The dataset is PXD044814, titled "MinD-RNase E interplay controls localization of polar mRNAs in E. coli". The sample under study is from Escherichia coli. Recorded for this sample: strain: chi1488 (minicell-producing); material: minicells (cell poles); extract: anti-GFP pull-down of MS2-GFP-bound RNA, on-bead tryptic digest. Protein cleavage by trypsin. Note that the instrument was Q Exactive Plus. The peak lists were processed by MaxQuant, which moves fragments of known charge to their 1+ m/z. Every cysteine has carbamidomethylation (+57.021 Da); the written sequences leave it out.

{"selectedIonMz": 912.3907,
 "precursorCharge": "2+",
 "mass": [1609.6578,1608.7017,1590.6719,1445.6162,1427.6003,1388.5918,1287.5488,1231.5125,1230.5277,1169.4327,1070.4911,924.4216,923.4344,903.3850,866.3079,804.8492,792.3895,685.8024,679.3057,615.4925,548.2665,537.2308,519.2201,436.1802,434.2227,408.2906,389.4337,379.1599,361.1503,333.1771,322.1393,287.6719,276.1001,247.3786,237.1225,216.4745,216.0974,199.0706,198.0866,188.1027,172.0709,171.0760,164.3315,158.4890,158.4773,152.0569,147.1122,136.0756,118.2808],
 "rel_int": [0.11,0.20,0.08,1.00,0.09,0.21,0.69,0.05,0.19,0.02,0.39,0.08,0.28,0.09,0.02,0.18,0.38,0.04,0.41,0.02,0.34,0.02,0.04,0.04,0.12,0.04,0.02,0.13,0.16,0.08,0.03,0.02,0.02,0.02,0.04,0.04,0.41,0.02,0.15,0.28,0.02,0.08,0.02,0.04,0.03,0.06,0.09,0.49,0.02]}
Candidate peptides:
* NTYGTGCFMLMNTGEK - 0.99
PTMs: only the fixed ones; Calculated monoisotopic mass: 1822.7688 Da; Precursor mass error: -1.1 ppm; Explained intensity: 87%; Bond coverage: 13 of 15; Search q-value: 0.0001; Protein match: Glycerol kinase (glpK, P0A6F4); Protein's organism: Escherichia coli; Order taken from the database: N1-T2, G14-E15
Peak labels: imm Y at 136.08, y1+ at 147.11, a2+ at 188.10, b2-H2O+ at 198.09, b2-NH3+ at 199.07, b2+ at 216.10, int(TYG) at 322.14, y3+ at 333.18, b3-H2O+ at 361.15, b3+ at 379.16, y4+ at 434.22, b4+ at 436.18, b5-H2O+ at 519.22, b5+ at 537.23, y5+ at 548.27, y6+ at 679.31, y12-H2O++ at 685.80, y7+ at 792.39, y14++ at 804.85, p-H2O++ at 903.39, y8+ at 923.43, y9+ at 1070.49, y10+ at 1230.53, y11+ at 1287.55, y12+ at 1388.59, y13-H2O+ at 1427.60, y13+ at 1445.62, y14-H2O+ at 1590.67